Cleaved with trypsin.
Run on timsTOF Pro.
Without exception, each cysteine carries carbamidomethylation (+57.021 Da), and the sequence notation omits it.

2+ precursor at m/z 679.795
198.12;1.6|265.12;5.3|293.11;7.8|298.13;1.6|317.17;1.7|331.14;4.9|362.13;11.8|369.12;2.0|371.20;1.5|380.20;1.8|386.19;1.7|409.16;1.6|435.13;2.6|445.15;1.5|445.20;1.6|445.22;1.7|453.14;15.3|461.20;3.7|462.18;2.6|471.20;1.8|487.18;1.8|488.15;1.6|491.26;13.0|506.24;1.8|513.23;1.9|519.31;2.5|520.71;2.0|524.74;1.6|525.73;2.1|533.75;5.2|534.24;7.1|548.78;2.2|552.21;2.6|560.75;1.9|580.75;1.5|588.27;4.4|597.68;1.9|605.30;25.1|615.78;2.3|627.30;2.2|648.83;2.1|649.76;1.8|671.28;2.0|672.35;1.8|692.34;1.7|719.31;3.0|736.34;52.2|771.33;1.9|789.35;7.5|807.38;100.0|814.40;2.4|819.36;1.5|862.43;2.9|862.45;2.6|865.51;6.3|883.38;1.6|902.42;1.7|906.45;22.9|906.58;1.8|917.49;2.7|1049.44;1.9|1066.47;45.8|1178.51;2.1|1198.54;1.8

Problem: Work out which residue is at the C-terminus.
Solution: Arginine [R].

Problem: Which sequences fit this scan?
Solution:
- YECVAMNSAGTR | 0.99

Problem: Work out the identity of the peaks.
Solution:
491.26	y_5
605.30	y_6
736.34	y_7
807.38	y_8
906.45	y_9
1066.47	y_10
533.75	y_10(2+)
293.11	b_2
453.14	b_3
552.21	b_4
588.27	y_6-NH3
719.31	y_7-NH3
524.74	y_10-H2O(2+)
435.13	b_3-H2O
265.12	a_2
671.28	parent-NH3(2+)
331.14	CVA internal
462.18	CVAM internal

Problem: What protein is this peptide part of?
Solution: Receptor-type tyrosine-protein phosphatase F (A0A8C1RYN8, Cyprinus carpio), residues 206 to 217; number of other genes with the same peptide: 31.